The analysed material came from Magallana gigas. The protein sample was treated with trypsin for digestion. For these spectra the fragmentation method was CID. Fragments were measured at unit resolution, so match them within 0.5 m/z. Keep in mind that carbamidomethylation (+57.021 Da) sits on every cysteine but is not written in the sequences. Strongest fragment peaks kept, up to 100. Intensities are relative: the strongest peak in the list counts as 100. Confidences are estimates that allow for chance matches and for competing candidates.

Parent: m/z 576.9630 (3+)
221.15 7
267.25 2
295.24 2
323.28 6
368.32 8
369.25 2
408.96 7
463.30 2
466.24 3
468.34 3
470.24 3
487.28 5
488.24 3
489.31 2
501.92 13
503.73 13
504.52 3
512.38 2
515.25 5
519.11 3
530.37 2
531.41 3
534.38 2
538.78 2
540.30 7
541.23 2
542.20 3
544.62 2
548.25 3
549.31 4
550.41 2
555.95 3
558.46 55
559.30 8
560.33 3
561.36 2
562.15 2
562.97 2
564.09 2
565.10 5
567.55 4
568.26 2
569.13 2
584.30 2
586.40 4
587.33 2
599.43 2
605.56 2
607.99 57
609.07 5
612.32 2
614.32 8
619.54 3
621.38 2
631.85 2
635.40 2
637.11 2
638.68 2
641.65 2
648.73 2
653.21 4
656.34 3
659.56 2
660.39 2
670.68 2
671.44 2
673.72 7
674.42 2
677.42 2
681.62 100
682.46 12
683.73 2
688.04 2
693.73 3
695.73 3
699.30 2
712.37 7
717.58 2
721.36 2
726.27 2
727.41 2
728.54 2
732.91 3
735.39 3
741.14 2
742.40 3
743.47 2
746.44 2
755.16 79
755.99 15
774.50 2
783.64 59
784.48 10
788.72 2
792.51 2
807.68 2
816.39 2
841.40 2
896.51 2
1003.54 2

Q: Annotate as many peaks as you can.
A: 221.15 = b2, 368.32 = b3, 369.25 = b3 iso1, 466.24 = y7^2, 501.92 = y8^2, 503.73 = y12^3, 515.25 = b4, 540.30 = y4, 541.23 = y4 iso1, 558.46 = y9^2, 607.99 = y10^2, 614.32 = b5, 681.62 = y11^2, 721.36 = b12^2, 727.41 = b6, 755.16 = y12^2, 783.64 = y13^2

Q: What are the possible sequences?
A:
- YGFFVIADYIDHLR | 99%